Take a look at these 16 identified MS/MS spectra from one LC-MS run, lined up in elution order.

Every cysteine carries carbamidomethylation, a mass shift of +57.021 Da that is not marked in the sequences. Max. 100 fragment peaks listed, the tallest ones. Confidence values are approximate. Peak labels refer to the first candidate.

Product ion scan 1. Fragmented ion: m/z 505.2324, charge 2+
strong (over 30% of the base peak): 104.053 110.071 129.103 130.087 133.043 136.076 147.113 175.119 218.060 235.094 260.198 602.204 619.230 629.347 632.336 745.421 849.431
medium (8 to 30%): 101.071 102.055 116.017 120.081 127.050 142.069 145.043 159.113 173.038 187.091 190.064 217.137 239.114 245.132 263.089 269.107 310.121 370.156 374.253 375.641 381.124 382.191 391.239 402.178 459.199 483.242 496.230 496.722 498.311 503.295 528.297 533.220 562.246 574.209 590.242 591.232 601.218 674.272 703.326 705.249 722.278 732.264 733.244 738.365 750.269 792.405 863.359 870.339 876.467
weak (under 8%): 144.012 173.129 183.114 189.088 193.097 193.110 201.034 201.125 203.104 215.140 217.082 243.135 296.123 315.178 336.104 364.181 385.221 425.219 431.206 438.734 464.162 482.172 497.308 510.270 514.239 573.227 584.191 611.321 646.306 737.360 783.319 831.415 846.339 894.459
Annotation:
immonium M: 104.053
immonium H: 110.071
y1-H2O: 129.103
y1-NH3: 130.087
a1: 133.043
immonium Y: 136.076
y1: 147.113
a2: 190.064
int(ML-CO): 217.137
b2: 218.060
int(TH): 239.114
int(ML): 245.132
y2: 260.198
int(HM): 269.107
b5^2+: 310.121
y5^2+: 315.178
int(THM): 370.156
b6^2+: 375.641
b3: 381.124
int(HML): 382.191
y3: 391.239
int(YTH): 402.178
y7^2+: 425.219
int(GYTH): 459.199
b4-H2O: 464.162
b4: 482.172
int(THML): 483.242
p-H2O^2+: 496.230
p-NH3^2+: 496.722
y4: 528.297
int(YTHM): 533.220
a5: 591.232
b5-H2O: 601.218
b5: 619.230
y5: 629.347
a6: 722.278
b6-H2O: 732.264
b6: 750.269
y6: 792.405
y7-H2O: 831.415
y7: 849.431
b7: 863.359
Best candidate: CGYTHMLK - high
Mods: only the fixed ones; Formula: C43H68N12O12S2; Precursor mass error: -1.8 ppm; Cleavages seen: 7 of 7; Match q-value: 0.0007

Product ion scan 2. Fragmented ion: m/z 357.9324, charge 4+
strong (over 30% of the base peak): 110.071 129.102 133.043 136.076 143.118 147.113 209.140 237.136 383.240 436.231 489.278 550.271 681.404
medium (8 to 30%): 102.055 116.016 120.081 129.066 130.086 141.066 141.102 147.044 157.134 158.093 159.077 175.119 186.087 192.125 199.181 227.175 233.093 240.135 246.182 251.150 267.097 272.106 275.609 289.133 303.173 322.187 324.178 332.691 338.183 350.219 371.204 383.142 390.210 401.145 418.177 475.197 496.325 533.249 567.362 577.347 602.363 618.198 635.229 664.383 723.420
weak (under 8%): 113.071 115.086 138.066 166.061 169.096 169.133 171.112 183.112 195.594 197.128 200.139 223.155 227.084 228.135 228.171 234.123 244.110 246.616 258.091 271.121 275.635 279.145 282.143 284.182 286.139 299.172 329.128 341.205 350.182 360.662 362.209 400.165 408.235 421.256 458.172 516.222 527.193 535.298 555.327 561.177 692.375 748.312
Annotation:
immonium E: 102.055
immonium H: 110.071
y1-H2O: 129.102
y1-NH3: 130.086
a1: 133.043
y1: 147.113
y3^2+: 192.125
y2-H2O: 228.171
y2: 246.182
b2-H2O: 271.121
b2-NH3: 272.106
y5^2+: 284.182
b2: 289.133
int(INA): 299.172
int(ALH): 322.187
y6-NH3^2+: 332.691
y6^2+: 341.205
int(LHV): 350.219
y3: 383.240
b3-H2O: 400.165
b3-NH3: 401.145
b3: 418.177
int(ALHV): 421.256
int(NALH): 436.231
int(KECG): 475.197
y4: 496.325
b4-NH3: 561.177
y5: 567.362
b5-NH3: 618.198
b5: 635.229
y6-NH3: 664.383
y6: 681.404
b6: 748.312
Best candidate: CKECGINALHVK - high
Mods: only the fixed ones; Formula: C59H101N19O18S2; Precursor mass error: -0.6 ppm; Cleavages seen: 9 of 11; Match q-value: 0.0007

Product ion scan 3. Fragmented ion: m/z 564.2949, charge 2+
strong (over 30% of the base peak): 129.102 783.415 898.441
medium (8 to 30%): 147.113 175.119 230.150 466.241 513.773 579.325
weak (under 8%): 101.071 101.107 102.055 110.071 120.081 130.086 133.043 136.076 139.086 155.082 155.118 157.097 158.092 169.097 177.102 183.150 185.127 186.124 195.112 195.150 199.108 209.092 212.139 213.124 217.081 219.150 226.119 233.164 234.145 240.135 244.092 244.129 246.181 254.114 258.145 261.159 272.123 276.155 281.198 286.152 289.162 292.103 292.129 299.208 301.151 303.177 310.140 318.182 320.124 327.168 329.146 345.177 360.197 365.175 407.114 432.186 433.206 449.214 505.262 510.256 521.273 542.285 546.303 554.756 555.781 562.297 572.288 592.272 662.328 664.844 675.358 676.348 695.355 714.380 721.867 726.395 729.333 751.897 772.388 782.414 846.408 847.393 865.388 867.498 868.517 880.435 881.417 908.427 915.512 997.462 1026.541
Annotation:
immonium Q: 101.071
immonium K: 101.107
immonium F: 120.081
immonium Y: 136.076
y1-NH3: 158.092
y1: 175.119
b2-H2O: 212.139
b2-NH3: 213.124
b2: 230.150
int(FI-CO): 233.164
int(KD): 244.129
int(FI): 261.159
y2-NH3: 286.152
int(YQ): 292.129
int(KDG): 301.151
y2: 303.177
int(GFI): 318.182
int(DGF): 320.124
b3-H2O: 327.168
b3: 345.177
int(DGFI): 433.206
y3-NH3: 449.214
y3: 466.241
y8-NH3^2+: 505.262
y8^2+: 513.773
p-NH3^2+: 555.781
y4-NH3: 562.297
y4: 579.325
y5: 726.395
y6: 783.415
y7-H2O: 880.435
y7-NH3: 881.417
y7: 898.441
y8: 1026.541
Best candidate: TKDGFIYQR - high
Mods: none; Formula: C51H78N14O15; Precursor mass error: -1.6 ppm; Cleavages seen: 8 of 8; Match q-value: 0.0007

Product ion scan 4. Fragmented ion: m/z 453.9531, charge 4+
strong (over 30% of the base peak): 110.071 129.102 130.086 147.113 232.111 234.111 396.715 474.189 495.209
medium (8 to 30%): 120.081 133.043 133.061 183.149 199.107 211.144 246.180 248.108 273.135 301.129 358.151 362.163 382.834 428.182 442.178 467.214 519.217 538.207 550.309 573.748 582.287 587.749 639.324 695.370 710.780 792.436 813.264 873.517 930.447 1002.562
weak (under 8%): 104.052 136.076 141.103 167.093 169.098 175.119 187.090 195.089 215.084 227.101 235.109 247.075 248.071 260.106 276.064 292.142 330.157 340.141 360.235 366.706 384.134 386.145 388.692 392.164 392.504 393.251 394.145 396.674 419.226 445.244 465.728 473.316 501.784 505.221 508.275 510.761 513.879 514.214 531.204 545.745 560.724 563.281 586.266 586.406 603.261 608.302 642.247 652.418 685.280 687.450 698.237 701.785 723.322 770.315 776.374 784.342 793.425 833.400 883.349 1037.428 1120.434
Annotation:
immonium M: 104.052
immonium H: 110.071
immonium F: 120.081
y1-H2O: 129.102
y1-NH3: 130.086
immonium C(cam): 133.043
immonium Y: 136.076
y1: 147.113
int(GH-CO): 167.093
int(GH): 195.089
y2: 246.180
int(MD): 247.075
int(DC-CO): 248.071
b4^2+: 248.108
a2: 273.135
int(DC): 276.064
int(PGH): 292.142
b2: 301.129
a3: 330.157
b3-H2O: 340.141
b3: 358.151
b6^2+: 362.163
int(HMD): 384.134
y6^2+: 388.692
b10^3+: 392.164
y3: 393.251
int(MDF): 394.145
b7^2+: 442.178
y8^2+: 465.728
a4: 467.214
b12^3+: 474.189
b4: 495.209
y4: 508.275
b9^2+: 519.217
int(HMDF): 531.204
int(PGHMD): 538.207
y9^2+: 545.745
b10^2+: 587.749
y10^2+: 603.261
y5: 639.324
int(PGHMDF): 685.280
b12^2+: 710.780
b6: 723.322
y6: 776.374
y7: 833.400
b7: 883.349
y8: 930.447
b9: 1037.428
Best candidate: HYGHIDCPGHMDFVK - high
Mods: only the fixed ones; Formula: C80H113N23O22S2; Precursor mass error: -2.1 ppm; Cleavages seen: 13 of 14; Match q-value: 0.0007

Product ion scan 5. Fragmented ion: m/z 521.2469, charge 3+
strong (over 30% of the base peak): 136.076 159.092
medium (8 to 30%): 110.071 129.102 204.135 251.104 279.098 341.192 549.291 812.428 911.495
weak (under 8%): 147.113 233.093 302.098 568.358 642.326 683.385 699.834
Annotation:
immonium H: 110.071
y1-H2O: 129.102
immonium Y: 136.076
y1: 147.113
immonium W: 159.092
y2: 204.135
a2: 251.104
b2: 279.098
int(DGE): 302.098
y3: 341.192
y9^2+: 549.291
y5: 568.358
y11^2+: 642.326
y6: 683.385
y12^2+: 699.834
y7: 812.428
y8: 911.495
Best candidate: YDGEWVEDKVHGK - high
Mods: none; Formula: C70H100N18O23; Precursor mass error: -1.3 ppm; Cleavages seen: 10 of 12; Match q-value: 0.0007

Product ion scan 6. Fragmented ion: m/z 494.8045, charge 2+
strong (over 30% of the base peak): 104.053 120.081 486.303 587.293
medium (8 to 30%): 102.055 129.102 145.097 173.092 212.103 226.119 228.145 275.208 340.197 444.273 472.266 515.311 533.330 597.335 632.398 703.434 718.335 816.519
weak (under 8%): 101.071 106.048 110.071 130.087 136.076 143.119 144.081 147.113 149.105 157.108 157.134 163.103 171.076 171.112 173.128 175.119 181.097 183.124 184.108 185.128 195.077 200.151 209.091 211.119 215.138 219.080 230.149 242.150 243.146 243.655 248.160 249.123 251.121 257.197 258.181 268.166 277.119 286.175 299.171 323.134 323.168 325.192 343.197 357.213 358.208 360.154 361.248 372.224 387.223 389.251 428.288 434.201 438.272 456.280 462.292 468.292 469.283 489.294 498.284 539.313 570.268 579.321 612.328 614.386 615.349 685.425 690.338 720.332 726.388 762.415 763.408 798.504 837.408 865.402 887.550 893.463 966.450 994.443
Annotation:
y1-H2O: 129.102
y1-NH3: 130.087
a2: 145.097
y1: 147.113
b2: 173.092
y2-H2O: 230.149
int(AVA): 242.150
y2: 248.160
a3: 258.181
b3-H2O: 268.166
b3: 286.175
int(AVAT): 343.197
b4: 357.213
y3: 361.248
int(ATLT): 387.223
a5: 428.288
b5-H2O: 438.272
b5: 456.280
y4: 462.292
y5: 533.330
y6-H2O: 614.386
y6: 632.398
y7-H2O: 685.425
y7: 703.434
y8-H2O: 798.504
y8: 816.519
y9: 887.550
Best candidate: TAIAVATLTK - high
Mods: none; Formula: C44H81N11O14; Precursor mass error: -2.0 ppm; Cleavages seen: 9 of 9; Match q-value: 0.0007

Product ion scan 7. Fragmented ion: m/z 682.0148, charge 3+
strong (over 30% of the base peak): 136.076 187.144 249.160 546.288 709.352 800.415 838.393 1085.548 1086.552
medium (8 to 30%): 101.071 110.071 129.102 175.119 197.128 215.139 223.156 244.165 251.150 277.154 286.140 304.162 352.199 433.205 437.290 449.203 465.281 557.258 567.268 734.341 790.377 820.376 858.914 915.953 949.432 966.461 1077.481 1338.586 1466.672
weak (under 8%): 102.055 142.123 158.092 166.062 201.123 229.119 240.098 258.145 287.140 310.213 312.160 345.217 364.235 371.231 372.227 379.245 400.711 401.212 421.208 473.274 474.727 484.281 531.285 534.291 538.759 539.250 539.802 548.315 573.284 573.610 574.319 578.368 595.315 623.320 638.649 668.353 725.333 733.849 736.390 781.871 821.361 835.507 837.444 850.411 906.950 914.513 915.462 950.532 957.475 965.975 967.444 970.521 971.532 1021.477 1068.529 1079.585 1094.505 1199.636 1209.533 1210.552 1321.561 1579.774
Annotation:
immonium Q: 101.071
immonium E: 102.055
immonium H: 110.071
immonium Y: 136.076
y1-NH3: 158.092
y1: 175.119
a2: 187.144
b2-H2O: 197.128
b2: 215.139
int(LH-CO): 223.156
int(YL-CO): 249.160
int(LH): 251.150
int(KE): 258.145
int(YL): 277.154
y2-NH3: 287.140
y2: 304.162
b3-H2O: 310.213
b6-NH3^2+: 345.217
int(TLH): 352.199
int(LHL): 364.235
int(LKE): 371.231
int(HLK): 379.245
y3: 433.205
a4: 437.290
b4: 465.281
y7-H2O^2+: 474.727
b9-NH3^2+: 531.285
y8-H2O^2+: 538.759
y8-NH3^2+: 539.250
b9^2+: 539.802
y4: 546.288
b5: 578.368
b10-NH3^2+: 595.315
b11^2+: 668.353
y5: 709.352
y11-NH3^2+: 725.333
y11^2+: 733.849
y12-NH3^2+: 781.871
y12^2+: 790.377
y6-H2O: 820.376
y6-NH3: 821.361
b7: 835.507
y6: 838.393
y13-NH3^2+: 850.411
y13^2+: 858.914
y14-NH3^2+: 906.950
y14^2+: 915.462
y7-NH3: 949.432
b8: 950.532
y15-NH3^2+: 957.475
y15^2+: 965.975
y7: 966.461
y8-NH3: 1077.481
y8: 1094.505
y9: 1209.533
y10-NH3: 1321.561
y10: 1338.586
y11: 1466.672
y12: 1579.774
Best candidate: ITLHLKEDQQEYLEER - high
Mods: none; Formula: C89H142N24O31; Precursor mass error: -2.3 ppm; Cleavages seen: 15 of 15; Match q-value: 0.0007

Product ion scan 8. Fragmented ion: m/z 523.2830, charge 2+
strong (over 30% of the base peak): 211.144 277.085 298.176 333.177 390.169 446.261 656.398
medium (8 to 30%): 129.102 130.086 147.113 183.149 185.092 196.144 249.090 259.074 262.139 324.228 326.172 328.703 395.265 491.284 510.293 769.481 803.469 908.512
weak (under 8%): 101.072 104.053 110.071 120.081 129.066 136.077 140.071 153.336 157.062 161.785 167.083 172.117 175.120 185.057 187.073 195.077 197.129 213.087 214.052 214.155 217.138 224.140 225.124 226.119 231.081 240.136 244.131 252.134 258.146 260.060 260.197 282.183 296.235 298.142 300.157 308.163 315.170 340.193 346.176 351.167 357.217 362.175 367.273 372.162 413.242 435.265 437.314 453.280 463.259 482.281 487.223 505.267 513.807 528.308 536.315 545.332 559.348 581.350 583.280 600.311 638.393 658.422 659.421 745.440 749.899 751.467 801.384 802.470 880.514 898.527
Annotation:
immonium M: 104.053
y1-H2O: 129.102
y1-NH3: 130.086
y1: 147.113
int(IP-CO): 183.149
int(AD): 187.073
int(IP): 211.144
b2-CH4SO: 213.087
y2-H2O: 244.131
a2: 249.090
b2-H2O: 259.074
y2: 262.139
b2: 277.085
int(IAD): 300.157
y3-H2O: 315.170
int(IPI): 324.228
b3-CH4SO: 326.172
y6^2+: 328.703
y3: 333.177
a3: 362.175
b3-H2O: 372.162
b3: 390.169
int(PIIA): 395.265
int(IIAD): 413.242
int(IPII): 437.314
y4: 446.261
b4: 487.223
p-CH4SO^2+: 491.284
int(PIIAD): 510.293
y5: 559.348
b5: 600.311
y6-H2O: 638.393
y6: 656.398
y7-H2O: 751.467
y7: 769.481
y8-H2O: 880.514
y8: 898.527
Best candidate: M[+15.9949]EIPIIADK - high
Mods: oxidation on M1; Formula: C46H80N10O15S; Precursor mass error: -1.0 ppm; Cleavages seen: 8 of 8; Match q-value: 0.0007

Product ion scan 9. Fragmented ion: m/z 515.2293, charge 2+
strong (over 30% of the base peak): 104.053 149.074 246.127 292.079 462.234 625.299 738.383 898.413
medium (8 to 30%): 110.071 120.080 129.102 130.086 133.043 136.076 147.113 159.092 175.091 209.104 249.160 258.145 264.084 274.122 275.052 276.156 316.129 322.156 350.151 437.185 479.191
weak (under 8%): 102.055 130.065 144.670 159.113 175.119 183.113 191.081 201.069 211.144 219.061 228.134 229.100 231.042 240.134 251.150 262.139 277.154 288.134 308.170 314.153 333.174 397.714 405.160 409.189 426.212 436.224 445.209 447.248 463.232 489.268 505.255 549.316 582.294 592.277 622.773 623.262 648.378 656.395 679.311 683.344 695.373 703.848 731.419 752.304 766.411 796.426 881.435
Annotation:
immonium E: 102.055
immonium M: 104.053
y1-H2O: 129.102
y1-NH3: 130.086
immonium C(cam): 133.043
immonium Y: 136.076
y1: 147.113
immonium W: 159.092
int(CI-CO): 246.127
int(IY-CO): 249.160
y2-H2O: 258.145
a2: 264.084
int(CI): 274.122
y2: 276.156
int(IY): 277.154
int(WE-CO): 288.134
b2: 292.079
int(WE): 316.129
int(YW-CO): 322.156
int(YW): 350.151
b3: 405.160
int(CIY): 437.185
y3-NH3: 445.209
y3: 462.234
int(IYW): 463.232
int(YWE): 479.191
int(IYWE): 592.277
int(CIYW): 623.262
y4: 625.299
y5: 738.383
y6: 898.413
Best candidate: MCIYWEK - high
Mods: only the fixed ones; Formula: C47H68N10O12S2; Precursor mass error: -1.9 ppm; Cleavages seen: 6 of 6; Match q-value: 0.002

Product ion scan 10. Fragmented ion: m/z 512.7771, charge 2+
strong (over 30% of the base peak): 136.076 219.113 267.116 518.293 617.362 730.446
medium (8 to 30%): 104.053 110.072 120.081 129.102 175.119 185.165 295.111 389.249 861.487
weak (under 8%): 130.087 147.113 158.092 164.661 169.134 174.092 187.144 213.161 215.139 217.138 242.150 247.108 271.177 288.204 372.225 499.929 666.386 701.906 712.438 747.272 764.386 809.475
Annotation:
immonium M: 104.053
immonium F: 120.081
y1-NH3: 158.092
y1: 175.119
int(IV-CO): 185.165
int(TL-CO): 187.144
int(IV): 213.161
int(TL): 215.139
a2: 267.116
y2-NH3: 271.177
y2: 288.204
b2: 295.111
y3-NH3: 372.225
y3: 389.249
y4: 518.293
y5: 617.362
y6-H2O: 712.438
y6: 730.446
Best candidate: FM[+15.9949]IVETLR - high
Mods: oxidation on M2; Formula: C46H77N11O13S; Precursor mass error: -2.6 ppm; Cleavages seen: 6 of 7; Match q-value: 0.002

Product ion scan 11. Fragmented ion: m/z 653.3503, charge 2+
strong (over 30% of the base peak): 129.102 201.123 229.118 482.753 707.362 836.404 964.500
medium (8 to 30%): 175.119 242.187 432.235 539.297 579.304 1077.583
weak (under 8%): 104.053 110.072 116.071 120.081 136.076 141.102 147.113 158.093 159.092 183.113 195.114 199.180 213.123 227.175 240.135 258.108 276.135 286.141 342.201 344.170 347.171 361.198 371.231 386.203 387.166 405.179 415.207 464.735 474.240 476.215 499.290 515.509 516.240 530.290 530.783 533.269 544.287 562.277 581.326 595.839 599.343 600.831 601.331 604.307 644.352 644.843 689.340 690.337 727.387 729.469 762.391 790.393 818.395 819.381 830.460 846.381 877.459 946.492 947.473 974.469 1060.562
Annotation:
immonium F: 120.081
y1-NH3: 158.093
immonium W: 159.092
y1: 175.119
int(LI-CO): 199.180
a2: 201.123
int(LI): 227.175
b2: 229.118
int(IK): 242.187
int(EQ): 258.108
int(QF): 276.135
b3: 342.201
y2-NH3: 344.170
int(QFA): 347.171
y2: 361.198
int(IKE): 371.231
int(KEQ): 386.203
int(EQF-H2O): 387.166
int(EQF): 405.179
y3-NH3: 415.207
y3: 432.235
y7-NH3^2+: 474.240
int(EQFA): 476.215
y7^2+: 482.753
int(IKEQ): 499.290
y8-H2O^2+: 530.290
y8-NH3^2+: 530.783
int(KEQF): 533.269
y8^2+: 539.297
y4-NH3: 562.277
y4: 579.304
b5-H2O: 581.326
y9^2+: 595.839
b5: 599.343
p-H2O^2+: 644.352
p-NH3^2+: 644.843
y5-NH3: 690.337
y5: 707.362
y6-H2O: 818.395
y6-NH3: 819.381
y6: 836.404
y7-H2O: 946.492
y7-NH3: 947.473
y7: 964.500
y8-NH3: 1060.562
y8: 1077.583
Best candidate: DLIKEQFAWR - high
Mods: none; Formula: C61H92N16O16; Precursor mass error: -1.3 ppm; Cleavages seen: 9 of 9; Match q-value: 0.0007

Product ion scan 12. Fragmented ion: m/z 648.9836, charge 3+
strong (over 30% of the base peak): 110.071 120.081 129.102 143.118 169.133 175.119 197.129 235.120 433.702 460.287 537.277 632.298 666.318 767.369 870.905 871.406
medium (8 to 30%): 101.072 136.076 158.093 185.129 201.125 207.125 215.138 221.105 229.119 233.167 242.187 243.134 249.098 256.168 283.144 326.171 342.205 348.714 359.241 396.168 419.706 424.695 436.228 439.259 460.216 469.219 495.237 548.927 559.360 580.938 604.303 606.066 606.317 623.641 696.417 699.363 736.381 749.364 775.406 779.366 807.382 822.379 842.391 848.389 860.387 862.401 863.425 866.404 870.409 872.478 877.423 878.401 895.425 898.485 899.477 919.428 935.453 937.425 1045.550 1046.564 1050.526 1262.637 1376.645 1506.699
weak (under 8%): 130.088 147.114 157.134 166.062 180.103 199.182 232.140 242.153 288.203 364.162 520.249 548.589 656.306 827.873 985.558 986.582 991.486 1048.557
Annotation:
immonium Q: 101.072
immonium H: 110.071
immonium F: 120.081
y1-NH3: 158.093
y1: 175.119
a2: 221.105
b2: 249.098
b3: 396.168
b7-H2O^2+: 424.695
b7^2+: 433.702
y4: 436.228
b8-H2O^2+: 460.216
b8^2+: 469.219
b4: 495.237
y5-NH3: 520.249
y5: 537.277
a5: 604.303
b5: 632.298
y6: 666.318
y7-H2O: 749.364
y7: 767.369
y14^2+: 775.406
b6: 779.366
b7-H2O: 848.389
b7: 866.404
y8-H2O: 877.423
y8-NH3: 878.401
y8: 895.425
b8-H2O: 919.428
b8: 937.425
y9-NH3: 991.486
b9: 1050.526
Best candidate: [-17.0265]-QHFVHFSALQTETGGFR - high
Mods: cyclisation to pyroglutamate on the N-terminus; Formula: C89H125N25O25; Precursor mass error: +0.6 ppm; Cleavages seen: 13 of 16; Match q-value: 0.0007

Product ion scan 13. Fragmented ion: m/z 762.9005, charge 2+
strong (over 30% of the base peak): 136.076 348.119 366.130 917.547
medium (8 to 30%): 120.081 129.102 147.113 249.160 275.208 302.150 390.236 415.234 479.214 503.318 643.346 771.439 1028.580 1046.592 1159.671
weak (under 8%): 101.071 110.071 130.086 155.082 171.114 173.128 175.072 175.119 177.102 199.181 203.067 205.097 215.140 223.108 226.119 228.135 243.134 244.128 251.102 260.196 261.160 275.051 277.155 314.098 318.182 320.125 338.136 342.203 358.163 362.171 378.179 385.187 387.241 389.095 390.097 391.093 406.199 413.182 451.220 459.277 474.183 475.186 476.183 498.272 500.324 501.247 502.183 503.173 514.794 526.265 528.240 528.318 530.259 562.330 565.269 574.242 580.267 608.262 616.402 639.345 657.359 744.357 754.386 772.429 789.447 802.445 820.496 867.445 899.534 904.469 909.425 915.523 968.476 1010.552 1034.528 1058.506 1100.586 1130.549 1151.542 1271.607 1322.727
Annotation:
immonium F: 120.081
y1-H2O: 129.102
y1-NH3: 130.086
immonium Y: 136.076
y1: 147.113
int(PG): 155.082
a2: 175.072
int(GF-CO): 177.102
b2: 203.067
int(GF): 205.097
int(LE-CO): 215.140
int(SY-CO): 223.108
int(LE): 243.134
int(DK): 244.128
int(YL-CO): 249.160
int(SY): 251.102
int(FL): 261.160
y2: 275.208
int(YL): 277.155
int(PGF): 302.150
int(GFL): 318.182
a3: 338.136
int(LLD): 342.203
b3-H2O: 348.119
b3: 366.130
y3: 390.236
int(YLE): 406.199
int(PGFL): 415.234
a4: 451.220
y8^2+: 459.277
b4: 479.214
y4: 503.318
y9-H2O^2+: 514.794
int(PGFLL): 528.318
b5: 608.262
y5: 616.402
int(PGFLLD): 643.346
p-NH3^2+: 754.386
y7: 820.496
y8-H2O: 899.534
y8: 917.547
y9-H2O: 1028.580
y9: 1046.592
y10: 1159.671
y11: 1322.727
Best candidate: DSYLEPGFLLDKK - high
Mods: none; Formula: C71H109N15O22; Precursor mass error: -0.5 ppm; Cleavages seen: 10 of 12; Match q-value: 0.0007

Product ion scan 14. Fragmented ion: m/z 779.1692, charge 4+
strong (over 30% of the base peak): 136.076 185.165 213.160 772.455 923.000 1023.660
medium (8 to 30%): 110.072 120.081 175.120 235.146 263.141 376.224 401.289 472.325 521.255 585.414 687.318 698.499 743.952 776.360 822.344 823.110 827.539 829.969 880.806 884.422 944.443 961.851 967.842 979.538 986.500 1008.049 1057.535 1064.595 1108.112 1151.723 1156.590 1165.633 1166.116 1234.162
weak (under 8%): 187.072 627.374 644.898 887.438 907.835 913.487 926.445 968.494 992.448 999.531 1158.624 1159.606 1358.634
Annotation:
immonium H: 110.072
immonium Y: 136.076
y1: 175.120
a2: 185.165
int(GE): 187.072
b2: 213.160
int(YV-CO): 235.146
int(YV): 263.141
b3: 376.224
y3: 401.289
y4: 472.325
y5: 585.414
y11^2+: 644.898
y6: 698.499
y13^2+: 743.952
y14^2+: 772.455
y23^3+: 823.110
y7: 827.539
y15^2+: 829.969
y26^3+: 913.487
y17^2+: 923.000
y27^3+: 967.842
b9-H2O: 968.494
y18^2+: 979.538
b9: 986.500
y19-NH3^2+: 999.531
y19^2+: 1008.049
y9: 1023.660
y20^2+: 1064.595
y21^2+: 1108.112
y10: 1151.723
b11: 1156.590
y22^2+: 1165.633
y23^2+: 1234.162
Best candidate: VIYVATHDSIGLGEDGPTHQPVELLALLR - high
Mods: none; Formula: C140H225N37O43; Precursor mass error: -2.6 ppm; Cleavages seen: 21 of 28; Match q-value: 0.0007

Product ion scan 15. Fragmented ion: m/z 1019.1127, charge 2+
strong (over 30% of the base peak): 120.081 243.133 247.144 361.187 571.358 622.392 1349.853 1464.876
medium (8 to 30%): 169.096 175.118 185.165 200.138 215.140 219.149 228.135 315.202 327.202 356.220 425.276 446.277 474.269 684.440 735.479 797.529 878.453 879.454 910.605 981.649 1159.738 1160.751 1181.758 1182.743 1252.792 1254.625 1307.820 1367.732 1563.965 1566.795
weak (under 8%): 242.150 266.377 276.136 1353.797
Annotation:
immonium F: 120.081
int(PA): 169.096
y1: 175.118
int(NL-CO): 200.138
a2: 219.149
int(NL): 228.135
b2: 247.144
int(VNL): 327.202
b3: 361.187
a4: 446.277
b4: 474.269
y5: 571.358
y6: 684.440
y7: 797.529
y8: 910.605
y9: 981.649
y11: 1181.758
y12: 1252.792
y13: 1349.853
b13: 1353.797
y14: 1464.876
y15: 1563.965
Best candidate: FVNLVDPASLALIIPVISR - high
Mods: none; Formula: C96H161N23O25; Precursor mass error: +3.7 ppm; Cleavages seen: 13 of 18; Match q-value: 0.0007

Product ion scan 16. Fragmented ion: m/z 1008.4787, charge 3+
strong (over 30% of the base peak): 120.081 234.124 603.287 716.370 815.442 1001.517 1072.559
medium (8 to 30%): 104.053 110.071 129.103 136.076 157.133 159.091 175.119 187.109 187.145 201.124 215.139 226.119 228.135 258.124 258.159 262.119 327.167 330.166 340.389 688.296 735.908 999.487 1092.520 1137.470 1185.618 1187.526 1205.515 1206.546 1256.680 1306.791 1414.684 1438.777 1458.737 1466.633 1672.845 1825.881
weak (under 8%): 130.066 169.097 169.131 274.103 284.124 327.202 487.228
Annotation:
immonium M: 104.053
immonium F: 120.081
immonium W: 159.091
int(VS-H2O): 169.097
y1: 175.119
int(VS): 187.109
int(TL-CO): 187.145
int(TL): 215.139
int(PQ): 226.119
int(LN): 228.135
a2: 234.124
int(AW): 258.124
b2: 262.119
int(SDA): 274.103
int(PQT): 327.167
int(VLN): 327.202
int(TLD): 330.166
b4: 487.228
y5: 603.287
int(PQTTME): 688.296
y6: 716.370
y7: 815.442
y8: 1001.517
y9: 1072.559
b10: 1137.470
y11: 1256.680
y13: 1458.737
b13: 1466.633
y15: 1672.845
Best candidate: NFPQTTMEGMTLDVSDAIAWVLNNAER - high
Mods: none; Formula: C130H203N35O44S2; Precursor mass error: -0.7 ppm; Cleavages seen: 13 of 26; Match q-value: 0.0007

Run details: The sample: organism: Blastocrithidia nonstop; strain: p57; material: cells; extract: tryptic peptides (FASP). For digestion, trypsin was used. Mass spectrometer: LTQ Orbitrap Elite. Fragmentation method: HCD.